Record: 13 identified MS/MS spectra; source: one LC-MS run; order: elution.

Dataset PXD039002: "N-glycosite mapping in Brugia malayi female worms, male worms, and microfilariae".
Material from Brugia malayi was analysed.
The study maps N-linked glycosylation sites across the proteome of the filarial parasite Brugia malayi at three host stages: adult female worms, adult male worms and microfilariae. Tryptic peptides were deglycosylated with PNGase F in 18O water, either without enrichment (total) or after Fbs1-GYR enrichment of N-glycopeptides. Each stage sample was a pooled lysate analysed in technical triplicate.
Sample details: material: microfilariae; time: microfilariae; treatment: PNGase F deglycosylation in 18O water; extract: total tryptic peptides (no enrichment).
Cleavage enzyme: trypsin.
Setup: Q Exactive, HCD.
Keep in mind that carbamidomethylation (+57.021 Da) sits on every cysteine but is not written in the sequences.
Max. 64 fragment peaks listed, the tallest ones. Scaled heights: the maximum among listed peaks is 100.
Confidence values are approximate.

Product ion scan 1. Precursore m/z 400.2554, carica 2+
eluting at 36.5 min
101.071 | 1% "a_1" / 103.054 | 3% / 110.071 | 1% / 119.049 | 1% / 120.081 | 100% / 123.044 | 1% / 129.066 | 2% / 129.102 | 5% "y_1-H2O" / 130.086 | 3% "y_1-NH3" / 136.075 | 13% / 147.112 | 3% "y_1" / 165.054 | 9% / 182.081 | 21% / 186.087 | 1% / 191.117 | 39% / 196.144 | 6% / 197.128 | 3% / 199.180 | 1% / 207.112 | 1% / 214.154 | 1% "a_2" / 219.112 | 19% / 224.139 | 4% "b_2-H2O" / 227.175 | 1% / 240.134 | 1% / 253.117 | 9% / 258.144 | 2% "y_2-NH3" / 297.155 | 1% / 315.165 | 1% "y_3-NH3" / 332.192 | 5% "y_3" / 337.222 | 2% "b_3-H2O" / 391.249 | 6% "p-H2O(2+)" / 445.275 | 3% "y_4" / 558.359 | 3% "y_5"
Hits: {"QLLLGQK": "high"}
Monoisotopic mass: 798.4963 Da
From protein: Large ribosomal subunit protein uL13 (Bma-rpl-16, A0A4E9EZ41)
Residues whose order the peaks leave open: Q1-L2, G5-Q6

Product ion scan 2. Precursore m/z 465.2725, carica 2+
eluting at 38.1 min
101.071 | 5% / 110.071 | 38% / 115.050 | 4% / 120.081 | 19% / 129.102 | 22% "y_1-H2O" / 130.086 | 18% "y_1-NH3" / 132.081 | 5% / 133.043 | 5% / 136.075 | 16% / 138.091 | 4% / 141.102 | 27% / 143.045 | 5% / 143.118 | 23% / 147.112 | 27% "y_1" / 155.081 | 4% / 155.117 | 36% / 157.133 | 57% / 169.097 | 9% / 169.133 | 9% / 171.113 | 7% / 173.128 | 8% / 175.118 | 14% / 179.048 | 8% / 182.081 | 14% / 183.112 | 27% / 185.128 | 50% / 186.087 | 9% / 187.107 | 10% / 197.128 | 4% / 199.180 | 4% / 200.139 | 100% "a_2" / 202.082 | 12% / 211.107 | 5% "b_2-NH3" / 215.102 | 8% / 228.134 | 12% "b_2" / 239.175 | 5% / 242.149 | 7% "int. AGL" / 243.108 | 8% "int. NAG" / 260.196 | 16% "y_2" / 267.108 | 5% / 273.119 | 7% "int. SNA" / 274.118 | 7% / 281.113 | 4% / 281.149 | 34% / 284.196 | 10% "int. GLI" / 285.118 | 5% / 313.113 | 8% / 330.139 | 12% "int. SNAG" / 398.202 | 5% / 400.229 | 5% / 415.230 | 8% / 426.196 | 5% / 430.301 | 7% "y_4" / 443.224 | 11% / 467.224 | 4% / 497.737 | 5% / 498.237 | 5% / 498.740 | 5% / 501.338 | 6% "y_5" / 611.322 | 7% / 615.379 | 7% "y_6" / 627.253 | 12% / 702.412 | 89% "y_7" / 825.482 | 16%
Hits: {"NISNAGLIK": "very high"}
Monoisotopic mass: 928.5342 Da
From protein: Bm4088 (Bm4088, A0A0H5S167)
Residues whose order the peaks leave open: N1-I2, G6-L7

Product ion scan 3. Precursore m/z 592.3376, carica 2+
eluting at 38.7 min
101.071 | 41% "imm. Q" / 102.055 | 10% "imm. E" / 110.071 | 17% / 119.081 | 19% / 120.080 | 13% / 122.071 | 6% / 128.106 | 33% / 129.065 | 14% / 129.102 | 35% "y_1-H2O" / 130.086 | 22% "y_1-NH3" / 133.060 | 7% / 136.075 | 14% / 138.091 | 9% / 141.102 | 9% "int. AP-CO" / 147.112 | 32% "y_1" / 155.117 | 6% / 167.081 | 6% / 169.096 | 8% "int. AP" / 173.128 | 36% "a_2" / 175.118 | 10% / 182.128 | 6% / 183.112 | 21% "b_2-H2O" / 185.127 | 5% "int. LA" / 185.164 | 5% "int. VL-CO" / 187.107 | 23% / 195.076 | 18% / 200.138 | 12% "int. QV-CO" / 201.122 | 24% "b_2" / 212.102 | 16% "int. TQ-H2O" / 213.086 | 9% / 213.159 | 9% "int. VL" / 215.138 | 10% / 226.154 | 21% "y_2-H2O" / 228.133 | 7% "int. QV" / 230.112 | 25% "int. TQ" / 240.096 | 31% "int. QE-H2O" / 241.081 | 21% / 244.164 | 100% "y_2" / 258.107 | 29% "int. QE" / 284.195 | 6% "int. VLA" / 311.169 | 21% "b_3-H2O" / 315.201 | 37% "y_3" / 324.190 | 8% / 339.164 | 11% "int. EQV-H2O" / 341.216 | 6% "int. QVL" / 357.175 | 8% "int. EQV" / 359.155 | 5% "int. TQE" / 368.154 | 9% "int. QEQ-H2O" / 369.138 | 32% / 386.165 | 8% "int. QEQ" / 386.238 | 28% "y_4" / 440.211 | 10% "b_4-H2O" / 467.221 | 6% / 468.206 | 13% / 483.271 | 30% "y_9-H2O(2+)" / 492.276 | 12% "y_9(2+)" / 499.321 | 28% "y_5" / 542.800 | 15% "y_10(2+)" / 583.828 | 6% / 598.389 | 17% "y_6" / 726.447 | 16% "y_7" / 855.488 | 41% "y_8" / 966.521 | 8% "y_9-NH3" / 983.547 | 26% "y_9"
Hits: {"VTQEQVLAAPK": "very high"}
Monoisotopic mass: 1182.6608 Da
From protein: Elongation of very long chain fatty acids protein (Bma-elo-1, A0A1I9GCL3)
Residues whose order the peaks leave open: none

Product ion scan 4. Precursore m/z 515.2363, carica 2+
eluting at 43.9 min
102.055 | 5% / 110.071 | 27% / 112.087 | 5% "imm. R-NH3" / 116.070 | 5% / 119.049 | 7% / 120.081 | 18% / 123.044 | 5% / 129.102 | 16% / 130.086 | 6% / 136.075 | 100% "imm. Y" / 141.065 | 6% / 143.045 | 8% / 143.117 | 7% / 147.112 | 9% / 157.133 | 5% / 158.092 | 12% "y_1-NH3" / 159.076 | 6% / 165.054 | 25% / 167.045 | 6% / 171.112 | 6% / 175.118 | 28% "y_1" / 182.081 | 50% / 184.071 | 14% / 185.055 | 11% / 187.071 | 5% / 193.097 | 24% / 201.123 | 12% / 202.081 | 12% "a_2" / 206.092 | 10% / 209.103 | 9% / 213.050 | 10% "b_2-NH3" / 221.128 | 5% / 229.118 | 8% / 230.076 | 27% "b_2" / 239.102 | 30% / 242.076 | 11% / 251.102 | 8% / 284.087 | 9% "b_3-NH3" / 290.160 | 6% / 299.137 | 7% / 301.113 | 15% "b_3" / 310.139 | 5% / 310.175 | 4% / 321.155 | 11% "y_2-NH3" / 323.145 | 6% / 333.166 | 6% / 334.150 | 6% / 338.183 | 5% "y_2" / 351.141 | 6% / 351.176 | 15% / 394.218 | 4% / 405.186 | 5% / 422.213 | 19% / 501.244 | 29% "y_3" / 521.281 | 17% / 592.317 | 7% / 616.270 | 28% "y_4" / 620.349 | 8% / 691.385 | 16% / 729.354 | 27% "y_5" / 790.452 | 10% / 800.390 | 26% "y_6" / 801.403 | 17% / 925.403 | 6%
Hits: {"NDALDYYR": "very high"}
Monoisotopic mass: 1028.4563 Da
From protein: Pyruvate dehydrogenase E1 component subunit alpha (bma-pdha-1.2, A0A0I9N8T4)
Residues whose order the peaks leave open: N1-D2

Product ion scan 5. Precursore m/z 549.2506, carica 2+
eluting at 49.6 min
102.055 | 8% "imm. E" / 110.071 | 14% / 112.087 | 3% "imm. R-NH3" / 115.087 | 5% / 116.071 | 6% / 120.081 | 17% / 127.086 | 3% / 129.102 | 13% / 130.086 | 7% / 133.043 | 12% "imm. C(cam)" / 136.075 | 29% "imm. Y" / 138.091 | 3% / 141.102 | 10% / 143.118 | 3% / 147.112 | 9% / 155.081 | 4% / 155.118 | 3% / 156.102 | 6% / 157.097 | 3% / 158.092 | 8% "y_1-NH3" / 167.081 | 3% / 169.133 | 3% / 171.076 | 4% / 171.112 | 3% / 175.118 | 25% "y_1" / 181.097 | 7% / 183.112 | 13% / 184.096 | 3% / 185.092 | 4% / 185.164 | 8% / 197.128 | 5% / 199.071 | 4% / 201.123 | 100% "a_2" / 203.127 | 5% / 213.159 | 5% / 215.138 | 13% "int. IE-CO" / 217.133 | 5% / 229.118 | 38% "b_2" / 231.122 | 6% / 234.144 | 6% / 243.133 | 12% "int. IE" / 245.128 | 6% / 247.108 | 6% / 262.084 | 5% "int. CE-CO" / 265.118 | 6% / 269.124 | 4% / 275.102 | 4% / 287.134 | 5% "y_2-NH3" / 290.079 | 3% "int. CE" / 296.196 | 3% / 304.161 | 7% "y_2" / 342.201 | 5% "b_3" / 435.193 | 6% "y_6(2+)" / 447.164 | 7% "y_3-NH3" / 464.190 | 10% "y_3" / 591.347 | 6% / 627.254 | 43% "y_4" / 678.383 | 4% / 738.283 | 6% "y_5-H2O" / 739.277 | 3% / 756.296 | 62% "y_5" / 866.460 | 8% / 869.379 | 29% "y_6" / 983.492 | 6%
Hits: {"DLIEYCER": "very high"}
Monoisotopic mass: 1096.4859 Da
From protein: Guanine nucleotide-binding protein subunit gamma (bma-gpc-1, A0A0J9XVA6)
Residues whose order the peaks leave open: D1-L2

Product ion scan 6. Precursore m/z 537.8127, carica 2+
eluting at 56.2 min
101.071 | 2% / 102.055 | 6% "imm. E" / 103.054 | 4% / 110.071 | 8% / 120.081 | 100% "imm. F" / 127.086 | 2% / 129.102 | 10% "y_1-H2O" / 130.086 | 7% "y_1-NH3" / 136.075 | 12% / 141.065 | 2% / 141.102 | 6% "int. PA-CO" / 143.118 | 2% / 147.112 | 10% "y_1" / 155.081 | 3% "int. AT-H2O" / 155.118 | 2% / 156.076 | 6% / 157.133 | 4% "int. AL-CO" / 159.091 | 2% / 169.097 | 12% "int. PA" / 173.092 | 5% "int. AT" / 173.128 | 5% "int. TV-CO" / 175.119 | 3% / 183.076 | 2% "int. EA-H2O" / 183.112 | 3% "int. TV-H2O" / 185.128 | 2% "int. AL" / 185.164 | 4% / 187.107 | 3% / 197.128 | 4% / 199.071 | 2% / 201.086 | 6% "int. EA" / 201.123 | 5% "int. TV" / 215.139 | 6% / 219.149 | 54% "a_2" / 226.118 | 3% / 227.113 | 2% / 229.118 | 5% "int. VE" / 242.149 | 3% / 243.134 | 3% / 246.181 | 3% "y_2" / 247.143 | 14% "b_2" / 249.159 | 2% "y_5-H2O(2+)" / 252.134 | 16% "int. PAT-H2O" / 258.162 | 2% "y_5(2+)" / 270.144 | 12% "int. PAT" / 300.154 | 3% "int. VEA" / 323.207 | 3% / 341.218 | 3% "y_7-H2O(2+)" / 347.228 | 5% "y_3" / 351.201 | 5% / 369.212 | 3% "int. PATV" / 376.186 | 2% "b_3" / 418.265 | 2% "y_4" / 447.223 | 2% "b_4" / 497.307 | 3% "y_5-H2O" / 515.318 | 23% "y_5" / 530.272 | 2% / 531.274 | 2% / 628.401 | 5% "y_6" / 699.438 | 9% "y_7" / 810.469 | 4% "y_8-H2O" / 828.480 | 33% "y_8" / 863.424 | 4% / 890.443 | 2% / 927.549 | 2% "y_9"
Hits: {"FVEALPATVK": "very high"}
Monoisotopic mass: 1073.6121 Da
From protein: BMA-MRPL-12 (bma-mrpl-12, A0A0H5S2H4)
Residues whose order the peaks leave open: none

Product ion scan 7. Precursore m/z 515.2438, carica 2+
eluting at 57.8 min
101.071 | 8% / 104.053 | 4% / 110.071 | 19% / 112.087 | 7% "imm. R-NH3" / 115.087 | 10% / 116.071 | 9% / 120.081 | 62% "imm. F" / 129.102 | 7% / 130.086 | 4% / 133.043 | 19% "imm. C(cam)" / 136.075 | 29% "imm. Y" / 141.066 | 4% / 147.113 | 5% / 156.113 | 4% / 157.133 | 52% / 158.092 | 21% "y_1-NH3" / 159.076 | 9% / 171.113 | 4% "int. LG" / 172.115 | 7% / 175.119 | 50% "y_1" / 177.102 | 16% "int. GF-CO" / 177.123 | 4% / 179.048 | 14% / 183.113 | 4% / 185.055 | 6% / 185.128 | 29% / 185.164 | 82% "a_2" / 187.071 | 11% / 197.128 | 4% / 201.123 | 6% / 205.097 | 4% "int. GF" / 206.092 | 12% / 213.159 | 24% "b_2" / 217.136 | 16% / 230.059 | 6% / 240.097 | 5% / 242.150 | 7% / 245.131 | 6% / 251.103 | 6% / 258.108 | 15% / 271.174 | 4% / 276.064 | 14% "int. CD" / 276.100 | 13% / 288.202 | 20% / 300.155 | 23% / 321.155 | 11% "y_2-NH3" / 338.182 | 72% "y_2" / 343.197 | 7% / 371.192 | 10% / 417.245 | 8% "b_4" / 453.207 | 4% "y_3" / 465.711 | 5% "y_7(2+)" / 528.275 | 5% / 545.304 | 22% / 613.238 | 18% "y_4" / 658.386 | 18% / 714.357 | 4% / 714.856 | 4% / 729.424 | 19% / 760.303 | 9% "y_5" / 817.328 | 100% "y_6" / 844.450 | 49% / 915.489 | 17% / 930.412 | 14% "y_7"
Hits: {"VLGFCDYR": "very high"}
Monoisotopic mass: 1028.4750 Da
From protein: Sodium/potassium-transporting ATPase subunit alpha (bma-eat-6, A0A0K0J331)
Residues whose order the peaks leave open: none
Probable co-eluting peptide: LADALQELR (2+), giving 185.128: b_2; 288.202: y_2; 300.155: b_3; 371.192: b_4; 545.304: y_4; 658.386: y_5; 729.424: y_6; 844.450: y_7; 915.489: y_8

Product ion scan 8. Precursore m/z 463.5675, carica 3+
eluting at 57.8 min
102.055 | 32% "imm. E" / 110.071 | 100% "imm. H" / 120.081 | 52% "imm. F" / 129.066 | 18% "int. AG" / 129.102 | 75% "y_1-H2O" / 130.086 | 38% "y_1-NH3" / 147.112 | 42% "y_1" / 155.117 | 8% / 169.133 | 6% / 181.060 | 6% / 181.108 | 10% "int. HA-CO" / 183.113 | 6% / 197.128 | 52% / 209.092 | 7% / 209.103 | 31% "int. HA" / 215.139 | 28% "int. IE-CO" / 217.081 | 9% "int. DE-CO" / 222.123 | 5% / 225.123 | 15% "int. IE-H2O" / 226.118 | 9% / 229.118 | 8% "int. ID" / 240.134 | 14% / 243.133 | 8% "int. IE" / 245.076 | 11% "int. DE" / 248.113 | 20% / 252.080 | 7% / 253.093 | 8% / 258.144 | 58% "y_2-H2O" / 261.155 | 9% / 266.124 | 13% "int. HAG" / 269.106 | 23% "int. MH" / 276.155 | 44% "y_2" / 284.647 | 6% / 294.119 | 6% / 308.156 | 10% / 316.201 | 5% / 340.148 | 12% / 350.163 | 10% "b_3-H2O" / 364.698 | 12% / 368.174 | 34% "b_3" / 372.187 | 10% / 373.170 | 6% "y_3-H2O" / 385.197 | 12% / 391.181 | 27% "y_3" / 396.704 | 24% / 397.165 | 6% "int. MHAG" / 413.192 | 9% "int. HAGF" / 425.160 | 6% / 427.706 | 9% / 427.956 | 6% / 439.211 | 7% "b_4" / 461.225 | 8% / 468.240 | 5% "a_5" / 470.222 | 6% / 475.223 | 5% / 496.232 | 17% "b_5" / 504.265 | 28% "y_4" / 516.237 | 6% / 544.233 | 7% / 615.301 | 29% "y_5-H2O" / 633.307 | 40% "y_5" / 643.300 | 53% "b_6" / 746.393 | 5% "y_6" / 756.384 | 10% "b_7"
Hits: {"VMHAGFIEIDEK": "very high"}
Monoisotopic mass: 1387.6806 Da
Residues whose order the peaks leave open: V1-H3

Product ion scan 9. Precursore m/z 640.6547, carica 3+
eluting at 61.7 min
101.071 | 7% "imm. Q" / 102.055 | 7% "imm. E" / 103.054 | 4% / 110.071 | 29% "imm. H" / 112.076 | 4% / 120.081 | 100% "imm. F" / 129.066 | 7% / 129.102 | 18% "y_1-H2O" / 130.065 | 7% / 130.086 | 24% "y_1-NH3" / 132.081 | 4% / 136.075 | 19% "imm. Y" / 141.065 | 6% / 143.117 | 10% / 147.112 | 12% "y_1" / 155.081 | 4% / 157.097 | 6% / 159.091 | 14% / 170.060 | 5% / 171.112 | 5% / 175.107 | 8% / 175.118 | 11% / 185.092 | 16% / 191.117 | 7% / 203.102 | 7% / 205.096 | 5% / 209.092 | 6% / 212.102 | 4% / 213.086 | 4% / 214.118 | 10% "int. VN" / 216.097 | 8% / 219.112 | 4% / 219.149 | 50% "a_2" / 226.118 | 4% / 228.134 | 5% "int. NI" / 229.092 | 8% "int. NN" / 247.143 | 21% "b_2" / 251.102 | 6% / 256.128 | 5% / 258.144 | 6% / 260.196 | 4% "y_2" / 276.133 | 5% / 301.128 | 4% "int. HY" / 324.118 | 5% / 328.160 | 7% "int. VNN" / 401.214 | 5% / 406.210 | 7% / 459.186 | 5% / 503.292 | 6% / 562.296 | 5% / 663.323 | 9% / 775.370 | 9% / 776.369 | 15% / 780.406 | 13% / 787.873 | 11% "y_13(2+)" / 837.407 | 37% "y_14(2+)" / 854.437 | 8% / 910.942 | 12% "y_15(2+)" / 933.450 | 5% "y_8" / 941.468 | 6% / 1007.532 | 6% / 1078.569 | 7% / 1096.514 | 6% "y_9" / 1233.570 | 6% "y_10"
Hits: {"VFVNNIHYDATEEQLK": "very high"}
Monoisotopic mass: 1918.9425 Da
From protein: Bm1694, isoform a (bma-sart-3, A0A0J9XU65)
Residues whose order the peaks leave open: N4-I6, D9-Q14

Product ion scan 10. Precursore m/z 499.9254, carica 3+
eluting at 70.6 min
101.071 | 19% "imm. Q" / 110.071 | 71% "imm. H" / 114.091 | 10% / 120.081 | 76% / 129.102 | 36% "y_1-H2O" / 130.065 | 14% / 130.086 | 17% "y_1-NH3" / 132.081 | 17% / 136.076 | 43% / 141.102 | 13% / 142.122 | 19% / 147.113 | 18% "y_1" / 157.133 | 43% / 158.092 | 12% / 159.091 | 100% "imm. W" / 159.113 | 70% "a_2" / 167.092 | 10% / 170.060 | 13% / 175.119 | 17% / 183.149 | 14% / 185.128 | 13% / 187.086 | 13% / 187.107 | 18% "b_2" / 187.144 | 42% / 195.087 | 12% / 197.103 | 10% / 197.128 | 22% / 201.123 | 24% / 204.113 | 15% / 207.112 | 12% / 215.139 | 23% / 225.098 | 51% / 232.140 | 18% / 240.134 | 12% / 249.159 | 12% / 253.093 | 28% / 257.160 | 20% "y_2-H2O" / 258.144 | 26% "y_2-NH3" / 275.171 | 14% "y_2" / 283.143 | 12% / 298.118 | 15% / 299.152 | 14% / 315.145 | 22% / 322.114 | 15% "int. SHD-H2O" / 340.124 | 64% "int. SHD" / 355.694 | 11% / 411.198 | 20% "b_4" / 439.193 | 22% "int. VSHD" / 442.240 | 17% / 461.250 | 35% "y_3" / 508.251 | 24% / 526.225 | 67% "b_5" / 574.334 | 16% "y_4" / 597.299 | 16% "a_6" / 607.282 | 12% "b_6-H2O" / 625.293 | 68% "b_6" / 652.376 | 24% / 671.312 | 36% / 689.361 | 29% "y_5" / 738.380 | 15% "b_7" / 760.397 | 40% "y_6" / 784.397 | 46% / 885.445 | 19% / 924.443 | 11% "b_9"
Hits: {"SVSHDVIADIWQK": "high"}
Monoisotopic mass: 1496.7623 Da
From protein: 26S proteasome non-ATPase regulatory subunit 13 (bma-rpn-9, A0A0H5S6A6)
Residues whose order the peaks leave open: S1-V2, S3-H4

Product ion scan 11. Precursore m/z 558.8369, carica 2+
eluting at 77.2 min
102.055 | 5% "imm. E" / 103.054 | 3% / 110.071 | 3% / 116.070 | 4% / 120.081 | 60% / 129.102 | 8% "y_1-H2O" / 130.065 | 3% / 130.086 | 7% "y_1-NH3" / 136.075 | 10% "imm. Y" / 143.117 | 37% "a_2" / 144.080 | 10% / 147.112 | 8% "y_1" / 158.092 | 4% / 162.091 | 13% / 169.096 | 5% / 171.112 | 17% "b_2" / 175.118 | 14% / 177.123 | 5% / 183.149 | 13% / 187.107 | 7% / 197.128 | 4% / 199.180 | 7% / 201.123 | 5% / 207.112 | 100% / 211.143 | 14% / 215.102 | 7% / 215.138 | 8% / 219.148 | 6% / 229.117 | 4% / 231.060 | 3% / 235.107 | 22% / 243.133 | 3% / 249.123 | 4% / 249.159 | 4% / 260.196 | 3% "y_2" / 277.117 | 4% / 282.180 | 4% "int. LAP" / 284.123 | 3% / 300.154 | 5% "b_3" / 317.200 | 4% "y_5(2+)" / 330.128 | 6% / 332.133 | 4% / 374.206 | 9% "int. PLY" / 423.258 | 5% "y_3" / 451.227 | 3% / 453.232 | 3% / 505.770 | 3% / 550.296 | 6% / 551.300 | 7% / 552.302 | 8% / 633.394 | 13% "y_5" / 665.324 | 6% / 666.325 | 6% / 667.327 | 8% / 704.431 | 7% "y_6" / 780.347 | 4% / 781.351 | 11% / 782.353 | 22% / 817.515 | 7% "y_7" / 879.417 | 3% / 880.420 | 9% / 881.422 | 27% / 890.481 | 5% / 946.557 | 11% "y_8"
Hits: {"AVELAPLYLK": "very high"}
Monoisotopic mass: 1115.6590 Da
From protein: Bm9184, isoform f (Bm9184, A0A1I9G0S9)
Residues whose order the peaks leave open: A1-V2, P6-L7

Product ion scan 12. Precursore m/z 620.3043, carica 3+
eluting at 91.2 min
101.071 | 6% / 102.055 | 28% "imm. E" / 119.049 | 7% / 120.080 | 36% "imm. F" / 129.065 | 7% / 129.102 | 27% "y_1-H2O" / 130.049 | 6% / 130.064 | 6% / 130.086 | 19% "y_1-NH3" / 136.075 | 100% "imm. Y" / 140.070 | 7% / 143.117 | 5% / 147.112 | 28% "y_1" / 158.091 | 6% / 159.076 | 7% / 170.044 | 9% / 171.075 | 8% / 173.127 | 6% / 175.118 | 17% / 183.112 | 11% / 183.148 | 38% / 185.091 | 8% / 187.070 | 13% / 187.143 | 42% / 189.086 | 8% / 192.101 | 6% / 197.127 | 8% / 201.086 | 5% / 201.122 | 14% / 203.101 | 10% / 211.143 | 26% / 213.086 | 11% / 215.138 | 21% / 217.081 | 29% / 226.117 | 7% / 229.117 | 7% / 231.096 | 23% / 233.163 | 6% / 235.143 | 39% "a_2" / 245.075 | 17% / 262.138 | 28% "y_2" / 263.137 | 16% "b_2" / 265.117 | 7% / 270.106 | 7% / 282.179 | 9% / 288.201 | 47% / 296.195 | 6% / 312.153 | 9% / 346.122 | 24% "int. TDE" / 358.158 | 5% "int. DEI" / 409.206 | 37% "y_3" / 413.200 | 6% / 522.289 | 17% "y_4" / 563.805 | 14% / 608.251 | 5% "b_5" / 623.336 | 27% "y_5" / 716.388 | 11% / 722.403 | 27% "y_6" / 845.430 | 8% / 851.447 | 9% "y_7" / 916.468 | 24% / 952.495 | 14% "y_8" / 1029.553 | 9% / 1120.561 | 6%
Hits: {"VYTDEIGETEVTIFDK": "very high"}
Monoisotopic mass: 1857.8884 Da
From protein: T-complex protein 1 subunit theta (bma-cct-8, A0A0J9Y538)
Residues whose order the peaks leave open: V1-Y2, T3-E5, I6-E8

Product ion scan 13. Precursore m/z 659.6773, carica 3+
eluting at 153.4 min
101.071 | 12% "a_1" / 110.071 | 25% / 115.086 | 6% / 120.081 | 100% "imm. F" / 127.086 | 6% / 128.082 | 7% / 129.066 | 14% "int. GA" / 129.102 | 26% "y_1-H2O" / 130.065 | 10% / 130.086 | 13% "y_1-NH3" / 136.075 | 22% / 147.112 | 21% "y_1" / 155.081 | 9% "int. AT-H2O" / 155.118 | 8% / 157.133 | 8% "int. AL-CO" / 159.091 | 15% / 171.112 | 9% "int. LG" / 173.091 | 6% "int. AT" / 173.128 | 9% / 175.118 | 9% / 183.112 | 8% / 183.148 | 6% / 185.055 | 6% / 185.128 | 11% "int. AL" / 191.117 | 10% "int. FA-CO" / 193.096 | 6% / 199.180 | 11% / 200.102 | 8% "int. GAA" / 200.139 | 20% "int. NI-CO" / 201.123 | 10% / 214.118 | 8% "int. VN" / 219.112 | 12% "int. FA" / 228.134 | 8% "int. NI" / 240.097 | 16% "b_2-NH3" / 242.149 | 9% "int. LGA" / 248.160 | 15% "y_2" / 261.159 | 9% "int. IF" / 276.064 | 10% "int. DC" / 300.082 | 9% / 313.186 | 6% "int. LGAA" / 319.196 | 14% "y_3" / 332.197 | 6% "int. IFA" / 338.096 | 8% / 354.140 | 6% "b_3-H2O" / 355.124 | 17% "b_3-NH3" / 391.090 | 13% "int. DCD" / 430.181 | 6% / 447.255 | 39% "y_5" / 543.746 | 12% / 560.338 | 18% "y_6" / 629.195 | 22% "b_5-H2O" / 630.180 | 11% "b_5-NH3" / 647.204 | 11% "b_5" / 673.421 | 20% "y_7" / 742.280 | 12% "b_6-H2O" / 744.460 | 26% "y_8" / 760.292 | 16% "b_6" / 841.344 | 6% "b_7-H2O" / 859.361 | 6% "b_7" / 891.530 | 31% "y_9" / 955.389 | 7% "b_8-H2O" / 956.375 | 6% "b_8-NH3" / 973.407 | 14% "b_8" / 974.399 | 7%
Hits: {"QQDCDLVNIFALLGAATK": "very high"}
Monoisotopic mass: 1976.0037 Da
From protein: Adenylosuccinate lyase (bma-adsl-1, A0A0I9N4H5)
Residues whose order the peaks leave open: Q1-D5, G14-A15